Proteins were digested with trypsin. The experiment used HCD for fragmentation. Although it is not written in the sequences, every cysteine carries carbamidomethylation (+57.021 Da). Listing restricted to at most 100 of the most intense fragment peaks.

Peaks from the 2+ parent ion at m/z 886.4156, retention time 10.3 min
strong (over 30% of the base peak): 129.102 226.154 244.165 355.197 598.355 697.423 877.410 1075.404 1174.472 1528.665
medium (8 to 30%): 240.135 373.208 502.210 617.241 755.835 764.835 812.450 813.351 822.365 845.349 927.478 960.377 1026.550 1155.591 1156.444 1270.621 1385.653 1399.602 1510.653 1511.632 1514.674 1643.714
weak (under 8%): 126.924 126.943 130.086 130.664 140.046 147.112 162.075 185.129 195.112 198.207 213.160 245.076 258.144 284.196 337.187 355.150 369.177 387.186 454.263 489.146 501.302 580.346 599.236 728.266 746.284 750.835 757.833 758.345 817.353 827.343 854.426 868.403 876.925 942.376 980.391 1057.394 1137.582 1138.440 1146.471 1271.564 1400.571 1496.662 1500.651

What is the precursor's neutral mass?
M = (m/z − 1.00728) × 2 = 1770.817 Da.

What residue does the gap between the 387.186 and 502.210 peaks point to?
That is a gap of 115.024, so it matches aspartate (D) (residue mass 115.027).

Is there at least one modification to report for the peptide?
No, there is none to report.

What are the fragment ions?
[(129.10, "y(1)-H2O"), (130.09, "y(1)-NH3"), (147.11, "y(1)"), (226.15, "y(2)-H2O"), (240.14, "b(2)-H2O"), (244.17, "y(2)"), (245.08, "internal ED"), (258.14, "b(2)"), (355.20, "y(3)-H2O"), (369.18, "b(3)-H2O"), (373.21, "y(3)"), (387.19, "b(3)"), (454.26, "internal VPKE"), (489.15, "internal EEDD"), (501.30, "y(4)"), (502.21, "b(4)"), (580.35, "y(5)-H2O"), (598.36, "y(5)"), (599.24, "b(5)-H2O"), (617.24, "b(5)"), (697.42, "y(6)"), (728.27, "b(6)-H2O"), (746.28, "b(6)"), (755.84, "b(13)-H2O^2"), (764.84, "b(13)^2"), (812.45, "y(7)"), (813.35, "b(14)^2"), (817.35, "a(7)"), (822.37, "y(14)^2"), (827.34, "b(7)-H2O"), (845.35, "b(7)"), (877.41, "precursor-H2O^2"), (927.48, "y(8)"), (942.38, "b(8)-H2O"), (960.38, "b(8)"), (1026.55, "y(9)"), (1057.39, "b(9)-H2O"), (1075.40, "b(9)"), (1137.58, "y(10)-H2O"), (1146.47, "a(10)"), (1155.59, "y(10)"), (1174.47, "b(10)"), (1270.62, "y(11)"), (1385.65, "y(12)"), (1496.66, "y(13)-H2O"), (1510.65, "b(13)-H2O"), (1511.63, "b(13)-NH3"), (1514.67, "y(13)"), (1528.67, "b(13)"), (1643.71, "y(14)")]

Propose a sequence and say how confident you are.
KEEDDEVDDVPKEPK
P(correct): 99%

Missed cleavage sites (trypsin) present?
Cleavage was missed after K1 and K12, for a total of 2.

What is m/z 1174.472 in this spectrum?
m/z 1174.472 is due to b(10), that is, the first 10 residues (KEEDDEVDDV), charge 1+.